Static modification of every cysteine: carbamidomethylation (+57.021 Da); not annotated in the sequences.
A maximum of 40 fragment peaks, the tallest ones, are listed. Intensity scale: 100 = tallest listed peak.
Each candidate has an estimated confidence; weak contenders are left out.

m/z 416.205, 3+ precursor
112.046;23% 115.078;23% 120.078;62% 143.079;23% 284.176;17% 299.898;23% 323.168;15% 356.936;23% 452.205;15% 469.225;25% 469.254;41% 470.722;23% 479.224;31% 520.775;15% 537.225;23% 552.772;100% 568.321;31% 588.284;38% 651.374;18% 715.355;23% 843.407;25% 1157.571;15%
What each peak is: 284.176 is y2, 469.254 is y4, 568.321 is y5, 715.355 is y6, 843.407 is y7, 479.224 is y8 2+, 552.772 is y9 2+, 588.284 is y10 2+, 143.079 is b2, 470.722 is y8-NH3 2+, 120.078 is imm. F
Call: AAFNQM(+15.99)VQGHK
Certainty: secure
PTMs: oxidation on M6
Chemical formula: C53H83N17O16S
Monoisotopic mass: 1245.5924 Da
Matched intensity: 65%
Backbone bonds with an ion: 8 of 10
Residues the ladder does not order: Q8-G9, H10-K11

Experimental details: Source organism: Escherichia coli. The sample: extract: phosphopeptide enrichment. Proteins were digested with trypsin. Mass spectrometer: TripleTOF 5600.